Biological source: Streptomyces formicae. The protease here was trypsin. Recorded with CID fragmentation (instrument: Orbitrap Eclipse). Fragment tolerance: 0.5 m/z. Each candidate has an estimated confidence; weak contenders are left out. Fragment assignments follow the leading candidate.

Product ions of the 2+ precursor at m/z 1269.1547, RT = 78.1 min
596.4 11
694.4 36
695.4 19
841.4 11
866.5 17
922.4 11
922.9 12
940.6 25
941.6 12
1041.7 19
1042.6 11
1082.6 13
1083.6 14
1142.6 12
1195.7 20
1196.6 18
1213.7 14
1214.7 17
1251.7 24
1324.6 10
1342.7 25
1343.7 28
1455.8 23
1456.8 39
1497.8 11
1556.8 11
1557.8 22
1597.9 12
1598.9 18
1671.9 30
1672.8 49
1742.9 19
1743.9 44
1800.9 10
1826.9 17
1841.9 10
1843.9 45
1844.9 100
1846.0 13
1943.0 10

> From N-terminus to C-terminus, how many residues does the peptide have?
Its length is 23 residues.

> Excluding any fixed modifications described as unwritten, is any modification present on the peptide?
Yes, this peptide carries a TMTpro tag on the N-terminus.

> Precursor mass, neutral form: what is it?
(m/z − 1.00728) × 2 = 2536.295 Da.

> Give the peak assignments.
694.4 y7, 866.5 y9, 1082.6 y11, 1324.6 y13, 1597.9 y16, 596.4 b3, 841.4 b6, 940.6 b7, 1041.7 b8, 1142.6 b9, 1213.7 b10, 1342.7 b11, 1455.8 b12, 1556.8 b13, 1671.9 b14, 1742.9 b15, 1843.9 b16, 922.4 b7-H2O, 1195.7 y12 or b10-H2O, 695.4 y7 iso1, 941.6 b7 iso1, 1042.6 b8 iso1

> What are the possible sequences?
(tmtpro)-GYATGSVTTAELTDATPAVLASH - 99%

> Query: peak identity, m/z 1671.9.
Ion: b14. m/z: 1671.9. Corresponds to the first 14 residues (GYATGSVTTAELTD), charge 1+.